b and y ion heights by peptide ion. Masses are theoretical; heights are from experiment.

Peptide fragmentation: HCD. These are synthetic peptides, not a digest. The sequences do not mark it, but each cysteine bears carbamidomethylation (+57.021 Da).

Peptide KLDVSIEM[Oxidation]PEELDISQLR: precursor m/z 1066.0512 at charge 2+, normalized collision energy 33
* 175.119 (26.4%) (y(1)+)
* 242.186 (4.7%) (b(2)+)
* 288.203 (4.8%) (y(2)+)
* 357.213 (13.4%) (b(3)+)
* 416.262 (4.2%) (y(3)+)
* 456.282 (10.5%) (b(4)+)
* 503.294 (11.3%) (y(4)+)
* 543.314 (10.0%) (b(5)+)
* 616.378 (45.3%) (y(5)+)
* 656.398 (5.4%) (b(6)+)
* 731.405 (8.5%) (y(6)+)
* 785.440 (10.4%) (b(7)+)
* 844.489 (13.3%) (y(7)+)
* 932.476 (3.7%) (b(8)+)
* 973.531 (10.7%) (y(8)+)
* 1102.574 (5.1%) (y(9)+)
* 1199.627 (100.0%) (y(10)+)
* 1346.662 (10.4%) (y(11)+)
* 1400.698 (3.7%) (b(12)+)
* 1475.705 (14.1%) (y(12)+)
* 1675.821 (9.0%) (y(14)+)

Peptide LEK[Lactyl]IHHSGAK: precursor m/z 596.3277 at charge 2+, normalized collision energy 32
* 147.113 (36.1%) (y(1)+)
* 218.150 (9.3%) (y(2)+)
* 243.134 (39.3%) (b(2)+)
* 275.171 (21.0%) (y(3)+)
* 318.664 (3.4%) (y(6)++)
* 362.203 (54.3%) (y(4)+)
* 375.206 (1.2%) (y(7)++)
* 443.250 (100.0%) (b(3)+)
* 475.264 (59.0%) (y(8)++)
* 487.756 (11.7%) (b(8)++)
* 499.262 (77.6%) (y(5)+)
* 523.275 (9.9%) (b(9)++)
* 539.786 (36.8%) (y(9)++)
* 556.334 (8.0%) (b(4)+)
* 636.321 (75.1%) (y(6)+)
* 693.393 (30.2%) (b(5)+)
* 749.405 (52.6%) (y(7)+)
* 830.452 (13.9%) (b(6)+)
* 917.484 (6.9%) (b(7)+)
* 949.521 (48.2%) (y(8)+)
* 974.505 (2.7%) (b(8)+)
* 1045.542 (10.8%) (b(9)+)
* 1078.564 (11.8%) (y(9)+)

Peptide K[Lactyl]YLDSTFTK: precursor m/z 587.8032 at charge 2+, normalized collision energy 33
* 147.113 (13.7%) (y(1)+)
* 248.160 (24.0%) (y(2)+)
* 364.187 (24.2%) (b(2)+)
* 395.229 (18.7%) (y(3)+)
* 477.271 (13.0%) (b(3)+)
* 496.277 (8.2%) (y(4)+)
* 583.309 (30.6%) (y(5)+)
* 592.298 (4.8%) (b(4)+)
* 679.330 (0.7%) (b(5)+)
* 698.336 (38.5%) (y(6)+)
* 780.377 (1.1%) (b(6)+)
* 811.420 (100.0%) (y(7)+)
* 974.483 (50.3%) (y(8)+)

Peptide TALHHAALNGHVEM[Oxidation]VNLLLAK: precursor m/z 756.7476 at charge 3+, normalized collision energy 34
* 147.113 (8.0%) (y(1)+)
* 173.092 (4.6%) (b(2)+)
* 218.150 (10.5%) (y(2)+)
* 286.176 (2.4%) (b(3)+)
* 351.688 (2.1%) (b(7)++)
* 465.251 (2.8%) (b(9)++)
* 573.334 (24.9%) (y(10)++)
* 631.331 (10.1%) (b(6)+)
* 702.368 (57.7%) (b(7)+)
* 815.452 (4.6%) (b(8)+)
* 819.456 (100.0%) (y(15)++)
* 929.495 (16.0%) (b(9)+)
* 969.504 (89.1%) (b(18)++)
* 1048.575 (4.2%) (y(19)++)
* 1061.565 (56.8%) (b(20)++)